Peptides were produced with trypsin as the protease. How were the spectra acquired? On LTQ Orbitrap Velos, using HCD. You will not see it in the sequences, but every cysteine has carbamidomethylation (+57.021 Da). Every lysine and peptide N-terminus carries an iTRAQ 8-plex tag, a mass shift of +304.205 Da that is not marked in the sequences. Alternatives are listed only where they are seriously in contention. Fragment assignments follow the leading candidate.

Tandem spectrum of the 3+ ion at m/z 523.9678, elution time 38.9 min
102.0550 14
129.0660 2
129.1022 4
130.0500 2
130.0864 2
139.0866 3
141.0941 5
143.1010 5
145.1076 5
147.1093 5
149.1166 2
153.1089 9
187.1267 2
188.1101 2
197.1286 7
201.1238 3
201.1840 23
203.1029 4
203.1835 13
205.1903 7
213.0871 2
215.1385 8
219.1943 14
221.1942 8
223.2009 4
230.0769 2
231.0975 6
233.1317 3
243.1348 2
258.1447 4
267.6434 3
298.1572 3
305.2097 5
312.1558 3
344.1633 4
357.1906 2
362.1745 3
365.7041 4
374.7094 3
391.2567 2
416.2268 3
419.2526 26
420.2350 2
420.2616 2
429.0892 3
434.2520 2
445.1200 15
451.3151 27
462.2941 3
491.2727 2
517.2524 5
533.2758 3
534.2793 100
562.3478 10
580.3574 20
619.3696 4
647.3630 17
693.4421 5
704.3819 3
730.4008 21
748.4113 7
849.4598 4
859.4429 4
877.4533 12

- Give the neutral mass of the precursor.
  In daltons, 1568.882, from (m/z − 1.00728) × 3.

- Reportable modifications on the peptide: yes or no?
  No.

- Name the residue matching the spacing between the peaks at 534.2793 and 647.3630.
  Observed 113.0837, residue mass 113.0841, matched to leucine or isoleucine (L/I).

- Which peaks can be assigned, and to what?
  451.3151 y1 +K | 580.3574 y2 +E | 693.4421 y3 +I | 419.2526 b1 +N | 534.2793 b2 +D | 647.3630 b3 +L | 748.4113 b4 +T | 877.4533 b5 +E | 562.3478 y2-H2O | 517.2524 b2-NH3 | 730.4008 b4-H2O | 859.4429 b5-H2O | 391.2567 a1 | 619.3696 a3 | 849.4598 a5 | 197.1286 internal LT-H2O | 203.1029 internal TE-CO | 213.0871 internal TE-H2O | 215.1385 internal LT | 231.0975 internal TE | 243.1348 internal EI | 102.0550 immonium E | 305.2097 intact tag | 420.2616 b1 M+1

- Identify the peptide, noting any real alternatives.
  NDLTEIEK
P(correct): 0.99
Also possible: none close